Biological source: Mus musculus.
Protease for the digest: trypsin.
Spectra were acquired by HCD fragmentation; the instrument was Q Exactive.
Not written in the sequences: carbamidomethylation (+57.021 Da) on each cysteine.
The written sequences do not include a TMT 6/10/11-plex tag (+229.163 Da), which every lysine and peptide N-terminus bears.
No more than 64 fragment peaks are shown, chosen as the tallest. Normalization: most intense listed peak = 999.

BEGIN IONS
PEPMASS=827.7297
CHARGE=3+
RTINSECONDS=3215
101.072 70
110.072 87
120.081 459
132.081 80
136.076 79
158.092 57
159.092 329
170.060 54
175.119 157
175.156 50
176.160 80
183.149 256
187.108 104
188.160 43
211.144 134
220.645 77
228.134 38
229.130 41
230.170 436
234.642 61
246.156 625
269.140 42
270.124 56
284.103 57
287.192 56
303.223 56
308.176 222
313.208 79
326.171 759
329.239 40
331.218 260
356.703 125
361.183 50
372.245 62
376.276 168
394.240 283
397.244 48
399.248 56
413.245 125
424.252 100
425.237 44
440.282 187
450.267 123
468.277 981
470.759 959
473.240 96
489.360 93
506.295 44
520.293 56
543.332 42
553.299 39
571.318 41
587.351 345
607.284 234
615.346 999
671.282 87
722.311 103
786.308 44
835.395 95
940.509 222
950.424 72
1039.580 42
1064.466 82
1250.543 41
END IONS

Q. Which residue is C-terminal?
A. Arginine (R)

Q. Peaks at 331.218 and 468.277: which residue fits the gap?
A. The gap amounts to 137.059; the matching residue is histidine (H) at residue mass 137.059.

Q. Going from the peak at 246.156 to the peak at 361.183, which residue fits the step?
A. Measured gap 115.027 versus residue mass 115.027: a match to aspartate (D).

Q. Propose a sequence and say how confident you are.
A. THFPLDVQWNDLDYM[Oxidation]DAR (near certain, 99%)

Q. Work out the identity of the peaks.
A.
- 101.072: Q immonium
- 110.072: H immonium
- 120.081: F immonium
- 136.076: Y immonium
- 158.092: y1-NH3
- 159.092: W immonium
- 175.119: y1
- 183.149: internal PL-CO
- 211.144: internal PL
- 228.134: internal VQ
- 229.130: y2-NH3
- 230.170: cleaved tag
- 234.642: b2++
- 246.156: y2
- 303.223: a1
- 308.176: b3++
- 326.171: internal PLD
- 331.218: b1
- 356.703: b4++
- 361.183: y3
- 413.245: b5++
- 425.237: internal PLDV
- 440.282: a2
- 450.267: b2-H2O
- 468.277: b2
- 470.759: b6++
- 473.240: internal FPLD
- 520.293: b7++
- 553.299: internal PLDVQ
- 587.351: a3
- 607.284: y5-CH4SO
- 615.346: b3
- 671.282: y5
- 722.311: y6-CH4SO
- 786.308: y6
- 835.395: y7-CH4SO
- 940.509: b6
- 950.424: y8-CH4SO
- 1039.580: b7
- 1064.466: y9-CH4SO
- 1250.543: y10-CH4SO

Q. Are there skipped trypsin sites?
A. No missed sites.

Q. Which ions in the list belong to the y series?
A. y1, y2, y3, y5 and y6.